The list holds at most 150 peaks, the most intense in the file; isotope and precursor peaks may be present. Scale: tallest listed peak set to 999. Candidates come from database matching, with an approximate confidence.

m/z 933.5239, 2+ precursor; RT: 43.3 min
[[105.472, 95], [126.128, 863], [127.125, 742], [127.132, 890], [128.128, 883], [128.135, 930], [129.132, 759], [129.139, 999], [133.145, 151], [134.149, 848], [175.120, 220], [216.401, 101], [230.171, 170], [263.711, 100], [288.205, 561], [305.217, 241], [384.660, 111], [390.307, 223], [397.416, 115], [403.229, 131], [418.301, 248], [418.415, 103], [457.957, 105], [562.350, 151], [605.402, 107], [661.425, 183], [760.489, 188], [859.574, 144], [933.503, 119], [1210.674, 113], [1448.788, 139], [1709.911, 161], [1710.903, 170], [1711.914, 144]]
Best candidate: [TMTpro]-IGSVVVYPTQDDLR (very strong)
Theoretical neutral mass: 1865.0219 Da; Error: +6.1 ppm; Intensity explained: 83%; Bonds covered: 8 of 13; From protein: Transmembrane protein 132B (Tmem132b, F7BAB2); Residues: 262-275; Taxon: Mus musculus; Order taken from the database: G2-S3, Y7-D11
Ion assignments:
  126.128 reporter
  127.125 reporter
  127.132 reporter
  128.128 reporter
  128.135 reporter
  129.132 reporter
  129.139 reporter
  133.145 reporter
  134.149 reporter
  175.120 y1+
  288.205 y2+
  305.217 intact tag
  390.307 a1+
  403.229 y3+
  418.301 b1+
  562.350 b3+
  661.425 b4+
  760.489 b5+
  859.574 b6+

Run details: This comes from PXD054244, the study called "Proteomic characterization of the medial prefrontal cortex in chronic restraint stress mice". Sample origin: Mus musculus. Experimental condition: material: medial prefrontal cortex. The proteins were cleaved with trypsin. Recorded on Orbitrap Fusion Lumos.